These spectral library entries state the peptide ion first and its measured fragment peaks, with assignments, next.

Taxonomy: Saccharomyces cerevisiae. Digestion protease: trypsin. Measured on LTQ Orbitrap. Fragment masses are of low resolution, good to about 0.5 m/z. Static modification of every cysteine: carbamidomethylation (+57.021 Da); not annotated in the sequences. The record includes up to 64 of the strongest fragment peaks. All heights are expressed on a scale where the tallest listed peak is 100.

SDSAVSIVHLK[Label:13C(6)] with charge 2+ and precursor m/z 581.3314
272.2 7 b3-H2O
343.2 9 b4-H2O
361.0 6 b4
385.3 6 y3-H2O
403.4 7 y3
442.1 7 b5-H2O
460.1 6 b5
470.5 9
480.4 26 y9 2+
502.6 11 y4
508.7 10
509.4 7
513.0 7
518.0 9
527.1 20
532.7 6
535.8 12
536.6 7
537.9 6 y10 2+
540.6 5
541.8 6
544.3 15
545.2 14
546.0 6
549.5 5
550.2 8
552.0 8
553.2 8
554.3 7
555.2 6
556.5 20
557.9 10
558.7 13
560.1 10
561.1 7
562.7 57
563.7 24
564.5 7
565.5 7
566.4 23
567.5 7
568.7 29
569.5 12
570.2 17
571.3 85
572.2 100 prec-H2O 2+
615.4 12 y5
642.3 6 b7-H2O
701.7 9
702.6 57 y6
703.5 6 y6 isotope
732.1 6
737.5 8
776.5 16
801.6 31 y7
838.5 10
872.8 5 y8
890.6 14
891.5 8
896.4 6 b9
939.5 29
940.6 9
959.5 5 y9
1015.6 12
Match probability: 0.99